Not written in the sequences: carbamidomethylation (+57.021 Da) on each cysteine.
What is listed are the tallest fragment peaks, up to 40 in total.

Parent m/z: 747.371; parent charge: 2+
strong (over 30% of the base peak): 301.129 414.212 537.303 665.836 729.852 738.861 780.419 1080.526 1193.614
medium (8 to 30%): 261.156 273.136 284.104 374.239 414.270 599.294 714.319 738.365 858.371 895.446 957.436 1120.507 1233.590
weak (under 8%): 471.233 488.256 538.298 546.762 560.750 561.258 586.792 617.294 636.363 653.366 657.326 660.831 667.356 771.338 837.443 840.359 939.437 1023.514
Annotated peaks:
mz,ion
301.129,b2+
665.836,y12++
414.212,b3+
1193.614,y11+
1080.526,y10+
738.861,parent-NH3++
537.303,y4+
780.419,y7+
738.365,parent-H2O++
957.436,b9+
1120.507,b10+
895.446,y8+
714.319,b6+
599.294,b5+
261.156,y2+
374.239,y3+
273.136,a2+
858.371,b8+
1233.590,b11+
939.437,b9-H2O+
657.326,y12-NH3++
771.338,b7+
1023.514,y9+
636.363,y5+
840.359,b8-H2O+
471.233,b4+
617.294,b11++
560.750,b10++
Proposed peptides:
- YHLGQDGSVYLNK: very high
Mods: none
Explained intensity: 87%
Cleavages seen: 11 of 12
Measured neutral mass: 1492.727 Da
Order not shown by the fragments: N12-K13

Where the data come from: Species of origin: Flavobacterium sp. F52. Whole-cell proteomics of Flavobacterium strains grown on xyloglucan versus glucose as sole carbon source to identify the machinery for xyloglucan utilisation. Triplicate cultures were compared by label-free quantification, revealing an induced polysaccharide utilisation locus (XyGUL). Conditions of this sample: strain: DSM2064 (UW101); material: whole cells; medium: minimal A medium with glucose. The sample was digested using trypsin. These spectra were measured on Orbitrap Fusion.